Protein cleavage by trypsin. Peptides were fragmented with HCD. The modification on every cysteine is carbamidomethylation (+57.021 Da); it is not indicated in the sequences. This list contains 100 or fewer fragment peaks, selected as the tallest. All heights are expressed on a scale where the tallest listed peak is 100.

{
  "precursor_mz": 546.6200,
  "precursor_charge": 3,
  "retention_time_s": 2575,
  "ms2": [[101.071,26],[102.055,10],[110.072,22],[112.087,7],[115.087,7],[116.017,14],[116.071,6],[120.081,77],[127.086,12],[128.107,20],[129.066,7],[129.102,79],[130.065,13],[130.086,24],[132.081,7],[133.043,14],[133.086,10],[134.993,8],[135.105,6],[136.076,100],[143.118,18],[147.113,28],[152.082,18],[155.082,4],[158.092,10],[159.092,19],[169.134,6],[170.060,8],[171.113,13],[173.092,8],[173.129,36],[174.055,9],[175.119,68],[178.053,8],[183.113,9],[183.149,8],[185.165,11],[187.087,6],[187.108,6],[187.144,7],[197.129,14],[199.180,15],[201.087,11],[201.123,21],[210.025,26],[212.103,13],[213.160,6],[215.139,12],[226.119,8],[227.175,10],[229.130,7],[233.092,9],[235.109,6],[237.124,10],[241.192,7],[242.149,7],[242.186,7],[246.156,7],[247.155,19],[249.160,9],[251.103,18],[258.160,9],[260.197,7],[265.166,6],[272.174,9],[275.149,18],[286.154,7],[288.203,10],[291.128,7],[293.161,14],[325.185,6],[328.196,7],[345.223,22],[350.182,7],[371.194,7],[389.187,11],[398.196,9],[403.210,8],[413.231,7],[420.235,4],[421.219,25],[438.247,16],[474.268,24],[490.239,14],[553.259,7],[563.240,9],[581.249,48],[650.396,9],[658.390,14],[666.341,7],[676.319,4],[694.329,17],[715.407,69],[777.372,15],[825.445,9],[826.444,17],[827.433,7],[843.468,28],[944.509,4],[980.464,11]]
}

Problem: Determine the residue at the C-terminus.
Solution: R, arginine.

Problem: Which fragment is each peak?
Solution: 175.119 = y1; 246.156 = y2; 345.223 = y3; 474.268 = y4; 658.390 = y6; 715.407 = y7; 843.468 = y8; 944.509 = y9; 293.161 = b2; 350.182 = b3; 421.219 = b4; 581.249 = b5; 291.128 = b5^2+; 694.329 = b6; 398.196 = b7^2+; 980.464 = b9; 158.092 = y1-NH3; 229.130 = y2-NH3; 328.196 = y3-NH3; 825.445 = y8-H2O; 826.444 = y8-NH3; 413.231 = y8-H2O^2+; 275.149 = b2-H2O; 403.210 = b4-H2O; 563.240 = b5-H2O; 676.319 = b6-H2O; 777.372 = b7-H2O; 389.187 = b7-H2O^2+; 152.082 = a1; 265.166 = a2; 666.341 = a6; 242.149 = int. LGA; 371.194 = int. GLAE; 101.071 = imm Q; 102.055 = imm E; 110.072 = imm H; 112.087 = imm R-NH3; 133.043 = imm C(cam)

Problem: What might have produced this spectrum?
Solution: (ac)-HLGACLTQGLAEVAR
Assignment confidence: 99%